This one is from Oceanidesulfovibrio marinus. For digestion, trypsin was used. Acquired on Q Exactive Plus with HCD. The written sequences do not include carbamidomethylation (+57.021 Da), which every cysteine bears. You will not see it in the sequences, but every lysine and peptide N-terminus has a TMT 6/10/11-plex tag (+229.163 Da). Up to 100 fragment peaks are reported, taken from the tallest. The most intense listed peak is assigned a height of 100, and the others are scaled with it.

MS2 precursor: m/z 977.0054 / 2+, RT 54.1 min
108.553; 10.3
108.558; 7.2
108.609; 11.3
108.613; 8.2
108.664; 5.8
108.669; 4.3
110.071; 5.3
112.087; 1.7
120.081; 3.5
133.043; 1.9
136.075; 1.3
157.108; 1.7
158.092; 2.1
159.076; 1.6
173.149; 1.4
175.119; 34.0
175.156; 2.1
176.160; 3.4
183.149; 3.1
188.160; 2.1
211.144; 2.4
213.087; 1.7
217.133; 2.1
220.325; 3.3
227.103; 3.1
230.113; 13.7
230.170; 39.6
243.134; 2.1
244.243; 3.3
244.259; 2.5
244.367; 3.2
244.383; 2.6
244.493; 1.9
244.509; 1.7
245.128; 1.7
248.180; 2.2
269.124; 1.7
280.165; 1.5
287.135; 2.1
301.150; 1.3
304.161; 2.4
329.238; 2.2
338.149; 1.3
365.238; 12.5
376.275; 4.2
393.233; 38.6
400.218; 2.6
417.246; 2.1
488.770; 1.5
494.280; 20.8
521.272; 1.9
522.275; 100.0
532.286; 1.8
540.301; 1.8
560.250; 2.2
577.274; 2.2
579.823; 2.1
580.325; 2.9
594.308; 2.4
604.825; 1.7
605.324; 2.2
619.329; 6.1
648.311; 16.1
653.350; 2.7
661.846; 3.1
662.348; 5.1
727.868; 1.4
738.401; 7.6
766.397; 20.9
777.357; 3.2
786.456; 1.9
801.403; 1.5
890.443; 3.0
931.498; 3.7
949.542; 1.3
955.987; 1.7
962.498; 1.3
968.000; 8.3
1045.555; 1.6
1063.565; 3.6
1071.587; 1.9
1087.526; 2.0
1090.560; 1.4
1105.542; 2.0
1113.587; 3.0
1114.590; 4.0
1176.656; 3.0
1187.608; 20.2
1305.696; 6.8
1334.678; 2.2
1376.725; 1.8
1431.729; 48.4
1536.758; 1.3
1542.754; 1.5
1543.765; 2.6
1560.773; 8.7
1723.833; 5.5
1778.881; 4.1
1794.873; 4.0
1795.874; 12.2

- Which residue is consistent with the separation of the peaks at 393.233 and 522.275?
  The residue mass of glutamate (E) is 129.043, which matches the gap of 129.042.

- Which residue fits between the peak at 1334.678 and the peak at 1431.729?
  gap=97.051; residue=proline (P); residue mass=97.053

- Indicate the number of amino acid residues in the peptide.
  14 amino acid residues.

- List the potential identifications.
  YEPFPLSLEACLER
ID confidence: 99%

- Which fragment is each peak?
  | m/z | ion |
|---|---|
| 112.087 | R-NH3 immonium |
| 120.081 | F immonium |
| 133.043 | C(cam) immonium |
| 136.075 | Y immonium |
| 157.108 | y_1-H2O |
| 158.092 | y_1-NH3 |
| 175.119 | y_1 |
| 183.149 | int. PL-CO |
| 211.144 | int. PL |
| 217.133 | int. PF-CO |
| 227.103 | int. EP |
| 230.170 | whole tag |
| 243.134 | int. LE |
| 245.128 | int. PF |
| 287.135 | y_2-NH3 |
| 304.161 | y_2 |
| 365.238 | a_1 |
| 393.233 | b_1 |
| 400.218 | y_3-NH3 |
| 417.246 | y_3 |
| 494.280 | a_2 |
| 522.275 | b_2 |
| 540.301 | int. PLSLE |
| 560.250 | y_4-NH3 |
| 577.274 | y_4 |
| 594.308 | y_10(2+) |
| 619.329 | b_3 |
| 648.311 | y_5 |
| 738.401 | a_4 |
| 766.397 | b_4 |
| 777.357 | y_6 |
| 890.443 | y_7 |
| 968.000 | p-H2O(2+) |
| 1045.555 | b_7-H2O |
| 1063.565 | b_7 |
| 1090.560 | y_9 |
| 1176.656 | b_8 |
| 1187.608 | y_10 |
| 1305.696 | b_9 |
| 1334.678 | y_11 |
| 1376.725 | b_10 |
| 1431.729 | y_12 |
| 1536.758 | b_11 |
| 1542.754 | y_13-H2O |
| 1543.765 | y_13-H2O iso1 |
| 1560.773 | y_13 |
| 1778.881 | b_13 |

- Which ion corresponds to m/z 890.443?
  The peak at m/z 890.443 comes from y_7, that is, the last 7 residues (LEACLER), charge 1+.

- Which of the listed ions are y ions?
  y1, y2, y3, y4, y5, y6, y7, y9, y10, y11, y12 and y13.

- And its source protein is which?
  TolC family protein (DQK91_01455, A0A6P1ZLE0), residues 304 to 317.

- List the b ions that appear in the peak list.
  b1, b2, b3, b4, b7, b8, b9, b10, b11 and b13.